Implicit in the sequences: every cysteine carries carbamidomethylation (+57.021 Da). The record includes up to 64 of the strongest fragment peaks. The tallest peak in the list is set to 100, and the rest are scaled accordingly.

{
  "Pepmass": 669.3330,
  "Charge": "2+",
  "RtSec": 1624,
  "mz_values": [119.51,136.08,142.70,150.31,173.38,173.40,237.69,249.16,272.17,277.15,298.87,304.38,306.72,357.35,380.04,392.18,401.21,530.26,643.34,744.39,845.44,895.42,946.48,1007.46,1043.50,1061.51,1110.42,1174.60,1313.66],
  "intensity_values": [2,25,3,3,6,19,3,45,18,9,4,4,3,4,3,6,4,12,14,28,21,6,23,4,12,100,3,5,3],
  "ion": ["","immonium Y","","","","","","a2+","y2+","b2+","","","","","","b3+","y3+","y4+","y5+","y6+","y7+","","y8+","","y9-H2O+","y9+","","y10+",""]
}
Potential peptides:
1. YIDTTTIEEPR, 99%
Modified residues: none; Calculated mass: 1336.6511 Da; Precursor mass error: +0.3 ppm; Measured neutral mass: 1336.651 Da

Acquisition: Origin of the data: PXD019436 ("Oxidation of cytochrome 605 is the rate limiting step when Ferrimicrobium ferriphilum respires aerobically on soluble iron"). The origin of the sample is Ferrimicrobium acidiphilum DSM 19497. Sample conditions: run type: fraction series; strain: DSM 19497; material: cells; fraction: basic reverse phase fraction 05. Proteolysis was carried out with trypsin. Fragmentation by HCD; spectra measured on Orbitrap Fusion.